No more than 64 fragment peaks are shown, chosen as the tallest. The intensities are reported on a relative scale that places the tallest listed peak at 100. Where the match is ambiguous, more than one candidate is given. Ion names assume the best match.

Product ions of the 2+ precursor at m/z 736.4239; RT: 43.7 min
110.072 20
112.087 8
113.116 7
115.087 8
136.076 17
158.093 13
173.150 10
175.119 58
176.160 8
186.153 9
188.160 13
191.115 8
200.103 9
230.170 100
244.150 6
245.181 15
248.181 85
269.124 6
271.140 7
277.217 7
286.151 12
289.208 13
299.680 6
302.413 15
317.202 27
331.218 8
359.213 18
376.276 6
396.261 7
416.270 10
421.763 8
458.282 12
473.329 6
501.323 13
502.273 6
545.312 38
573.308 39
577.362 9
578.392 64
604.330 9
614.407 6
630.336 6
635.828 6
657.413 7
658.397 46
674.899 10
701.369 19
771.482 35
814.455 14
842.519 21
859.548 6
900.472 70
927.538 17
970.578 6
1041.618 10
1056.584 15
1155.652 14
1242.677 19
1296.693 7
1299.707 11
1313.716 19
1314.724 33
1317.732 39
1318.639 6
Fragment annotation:
175.119,y1+ +R
502.273,y4+ +AQQ
630.336,y5+ +Q
701.369,y6+ +A
814.455,y7+ +I
927.538,y8+ +L
1056.584,y9+ +E
1155.652,y10+ +V
317.202,b1+ +(tmt)-S
416.270,b2+ +V
545.312,b3+ +E
658.397,b4+ +L
771.482,b5+ +I
842.519,b6+ +A
970.578,b7+ +Q
1041.618,b8+ +A
158.093,y1-NH3+
286.151,y2-NH3+
289.208,a1+
271.140,int(AQA)
112.087,imm. R-NH3
230.170,cleaved tag
Top hit: (tmt)-SVELIAQAQQR - high
Modified residues: a TMT 6/10/11-plex tag on the N-terminus | Monoisotopic mass: 1470.8357 Da | Matched intensity: 42% | Bonds covered: 9 of 10 | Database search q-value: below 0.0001 | Observed mass: 1470.833 Da | Residues whose order the peaks leave open: none

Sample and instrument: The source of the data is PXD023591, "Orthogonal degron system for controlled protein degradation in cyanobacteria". The specimen is from Synechococcus elongatus PCC 7942 = FACHB-805. Recorded for this sample: strain: PCC 7942; method: TMT labelling, nanoLC-MS/MS Q Exactive HF-X, HCD DDA; mixed conditions: uninduced, 2 h induced, 4 h induced degron system (3 replicates each). The peptides result from digestion with trypsin.